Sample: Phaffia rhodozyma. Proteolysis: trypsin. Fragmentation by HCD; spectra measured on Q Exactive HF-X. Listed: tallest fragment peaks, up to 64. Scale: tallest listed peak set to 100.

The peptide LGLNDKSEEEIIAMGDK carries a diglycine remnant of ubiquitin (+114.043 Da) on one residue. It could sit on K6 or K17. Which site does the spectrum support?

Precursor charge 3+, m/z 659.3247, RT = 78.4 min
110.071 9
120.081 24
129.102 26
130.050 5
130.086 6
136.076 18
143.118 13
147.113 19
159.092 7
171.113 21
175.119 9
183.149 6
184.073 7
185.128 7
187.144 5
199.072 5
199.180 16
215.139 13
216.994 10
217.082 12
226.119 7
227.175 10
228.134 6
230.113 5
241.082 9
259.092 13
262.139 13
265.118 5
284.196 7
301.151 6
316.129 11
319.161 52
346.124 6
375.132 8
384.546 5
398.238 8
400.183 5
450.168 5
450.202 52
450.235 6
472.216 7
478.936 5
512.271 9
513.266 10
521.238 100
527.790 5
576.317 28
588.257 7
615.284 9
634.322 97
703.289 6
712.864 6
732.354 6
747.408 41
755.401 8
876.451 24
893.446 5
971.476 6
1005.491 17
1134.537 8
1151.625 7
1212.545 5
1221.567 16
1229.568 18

The residue carrying it is K6: LGLNDK[+114.0429]SEEEIIAMGDK. A fit to y3+ at 319.161, y5+ at 521.238 and y6+ at 634.322 is obtained with K6 and not with K17.

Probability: 0.99
Assigned peaks: 521.238 is y5+, 634.322 is y6+, 319.161 is y3+, 450.202 is y4+, 747.408 is y7+, 129.102 is y1-H2O+, 876.451 is y8+, 171.113 is b2+, 147.113 is y1+, 1229.568 is b10+, 1005.491 is y9+, 1221.567 is y11+, 199.180 is internal-II-CO, 259.092 is internal-EE, 143.118 is a2+, 262.139 is y2+, 217.082 is internal-SE, 227.175 is internal-II, 513.266 is b5+, 615.284 is b10++, 241.082 is internal-EE-H2O, 398.238 is b4+, 755.401 is b6+, 375.132 is internal-AMGD, 1134.537 is y10+, 472.216 is internal-NDK[+114.0429], 284.196 is b3+, 185.128 is internal-IA, 228.134 is internal-LN, 971.476 is b8+, 130.086 is y1-NH3+, 732.354 is y12++, 346.124 is internal-SEE, 301.151 is y3-H2O+, 400.183 is internal-GLND, 1212.545 is b10-NH3+, 199.072 is internal-SE-H2O